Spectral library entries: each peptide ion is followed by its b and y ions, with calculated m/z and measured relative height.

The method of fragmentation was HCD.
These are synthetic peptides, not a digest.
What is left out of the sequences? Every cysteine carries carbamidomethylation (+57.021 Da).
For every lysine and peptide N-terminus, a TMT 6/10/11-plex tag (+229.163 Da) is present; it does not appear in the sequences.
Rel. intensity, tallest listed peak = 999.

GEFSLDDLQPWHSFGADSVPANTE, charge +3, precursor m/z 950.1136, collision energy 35
148.060/70 y1
249.108/240 y2
287.192/30 b1
363.151/100 y3
416.234/120 b2
531.241/999 y5
563.303/110 b3
650.335/110 b4
763.419/100 b5
827.907/210 b12^2
871.423/210 b13^2
878.446/280 b6
944.957/50 b14^2
973.468/120 b15^2
993.473/559 b7
1008.986/90 b16^2
1066.500/280 b17^2
1106.557/190 b8
1110.016/150 b18^2
1234.615/569 b9
1517.747/60 b11

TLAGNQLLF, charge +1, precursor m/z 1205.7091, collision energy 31
331.218/200 b1
444.302/300 b2
515.339/380 b3
572.361/190 b4
686.403/380 b5
814.462/999 b6
875.499/10 y8
927.546/959 b7
1040.630/609 b8

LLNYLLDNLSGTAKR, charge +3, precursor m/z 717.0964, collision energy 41
175.119/380 y1
266.692/10 y2^2
302.211/40 y3^2
343.254/769 b1
352.734/30 y4^2
381.245/50 y5^2
424.761/90 y6^2
456.338/400 b2
481.303/100 y7^2
532.377/30 y2
538.325/689 y8^2
570.381/999 b3
595.838/60 y9^2
603.414/50 y3
652.380/80 y10^2
704.462/50 y4
708.922/80 y11^2
733.445/939 b4
761.483/160 y5
790.454/90 y12^2
846.529/490 b5
848.515/450 y6
904.017/120 y14^2
959.613/90 b6
961.599/130 y7
988.085/90 b14^2
1074.640/260 b7
1075.642/360 y8
1188.683/80 b8
1190.669/220 y9
1301.767/10 b9
1303.753/170 y10
1416.837/80 y11
1579.901/30 y12
1693.943/10 y13

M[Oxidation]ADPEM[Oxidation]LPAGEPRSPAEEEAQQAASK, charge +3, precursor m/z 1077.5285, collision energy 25
377.206/77 b1
563.270/999 b3
914.474/384 y15^2
1091.551/77 y19^2
1334.658/230 y23^2
1403.638/77 b11

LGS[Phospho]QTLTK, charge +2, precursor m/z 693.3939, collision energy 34
343.254/999 b1
376.276/989 y1
400.276/569 b2
477.323/799 y2
567.274/20 b3
590.407/460 y3
691.455/410 y4
695.333/20 b4
796.380/20 b5
819.514/340 y5
909.464/10 b6